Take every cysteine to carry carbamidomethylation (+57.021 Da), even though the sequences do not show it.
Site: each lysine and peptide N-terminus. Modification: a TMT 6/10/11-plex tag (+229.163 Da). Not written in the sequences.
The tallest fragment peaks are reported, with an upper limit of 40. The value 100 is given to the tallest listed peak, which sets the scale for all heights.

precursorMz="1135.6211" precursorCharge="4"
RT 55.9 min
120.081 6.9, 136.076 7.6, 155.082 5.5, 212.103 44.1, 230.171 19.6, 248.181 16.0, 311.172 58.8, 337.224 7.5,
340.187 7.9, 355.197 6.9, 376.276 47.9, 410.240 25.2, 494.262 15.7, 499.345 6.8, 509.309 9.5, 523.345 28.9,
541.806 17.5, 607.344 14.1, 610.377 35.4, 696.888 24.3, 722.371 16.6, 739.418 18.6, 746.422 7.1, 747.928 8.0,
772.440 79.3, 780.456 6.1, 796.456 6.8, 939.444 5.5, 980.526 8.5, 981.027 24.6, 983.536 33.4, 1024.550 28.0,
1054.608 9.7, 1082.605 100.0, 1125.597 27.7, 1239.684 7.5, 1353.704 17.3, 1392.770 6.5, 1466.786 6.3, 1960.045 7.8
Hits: {"VAVSADPNVPNVVVTGLTLVCSSAPGPLELDLTGDLESFK": "90%"}
Chemical formula: C196[13C]8H334N46[15N]2O65S | Calculated mass: 4538.4235 Da | Error: +7.0 ppm | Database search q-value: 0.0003 | Protein match: Rho GDP-dissociation inhibitor 1 (ARHGDIA, P52565) | Protein's organism: Homo sapiens | Neutral mass: 4538.455 Da | Order taken from the database: V1-V3, S4-D6, P7-N8, P10-V12, V13-A24, P25-E29, D31-L32, G34-L36
Annotation:
mz,ion
120.08,imm(F)
155.08,internal PG
212.10,internal PN
230.17,intact tag
311.17,internal PNV
340.19,internal PLE
376.28,y1
410.24,internal VPNV
494.26,internal PGPLE
499.35,b3
509.31,internal PNVVV
523.35,y2
607.34,internal PGPLEL
610.38,y3
739.42,y4
772.44,b6
980.53,y16(2+)
983.54,b8
1024.55,y7
1054.61,a9
1082.61,b9
1125.60,y8
1353.70,y10
1392.77,b12
1466.79,y11
1960.05,y16

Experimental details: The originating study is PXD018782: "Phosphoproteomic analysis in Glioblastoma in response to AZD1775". Sample source (organism): Homo sapiens. Digestion was done with trypsin. Dissociation method: HCD.